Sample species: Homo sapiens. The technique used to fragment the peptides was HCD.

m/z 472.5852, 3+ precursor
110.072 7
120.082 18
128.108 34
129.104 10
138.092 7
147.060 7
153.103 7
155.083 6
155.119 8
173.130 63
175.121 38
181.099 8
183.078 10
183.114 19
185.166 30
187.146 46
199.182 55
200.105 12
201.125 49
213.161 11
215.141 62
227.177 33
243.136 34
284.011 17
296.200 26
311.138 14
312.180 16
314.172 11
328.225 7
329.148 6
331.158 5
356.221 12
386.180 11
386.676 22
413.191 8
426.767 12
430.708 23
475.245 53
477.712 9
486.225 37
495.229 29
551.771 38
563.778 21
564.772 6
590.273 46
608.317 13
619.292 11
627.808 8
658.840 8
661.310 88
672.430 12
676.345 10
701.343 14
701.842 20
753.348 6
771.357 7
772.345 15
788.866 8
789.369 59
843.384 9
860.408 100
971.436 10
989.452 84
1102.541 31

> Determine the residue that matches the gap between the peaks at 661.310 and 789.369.
The gap is 128.059, which matches glutamine (Q), residue mass 128.059.

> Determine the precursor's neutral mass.
In daltons, 1414.734, from (m/z − 1.00728) × 3.

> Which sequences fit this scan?
VTLLEAQADYHR
Reliability: 0.99
Other candidates: none

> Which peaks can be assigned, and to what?
175.121  y1
312.180  y2
475.245  y3
590.273  y4
661.310  y5
331.158  y5^2+
789.369  y6
860.408  y7
430.708  y7^2+
989.452  y8
495.229  y8^2+
1102.541  y9
551.771  y9^2+
608.317  y10^2+
658.840  y11^2+
201.125  b2
771.357  y6-H2O
772.345  y6-NH3
386.180  y6-H2O^2+
386.676  y6-NH3^2+
843.384  y7-NH3
971.436  y8-H2O
486.225  y8-H2O^2+
183.114  b2-H2O
296.200  b3-H2O
173.130  a2
187.146  internal TL-CO
199.182  internal LL-CO
200.105  internal AQ
215.141  internal TL
227.177  internal LL
243.136  internal LE
311.138  internal EAQ-H2O
314.172  internal LEA
328.225  internal TLL
329.148  internal EAQ
356.221  internal LLE
110.072  immonium H

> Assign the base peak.
m/z 860.408 is assigned as y7, that is, the last 7 residues (AQADYHR), charge 1+.

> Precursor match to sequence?
The calculated m/z is 472.5808, so the error is +9.4 ppm.

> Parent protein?
Rho GTPase-activating protein 17 (ARHGAP17, Q68EM7), residues 213 to 224.

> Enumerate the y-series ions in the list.
y1, y2, y3, y4, y5, y6, y7, y8, y9, y10 and y11.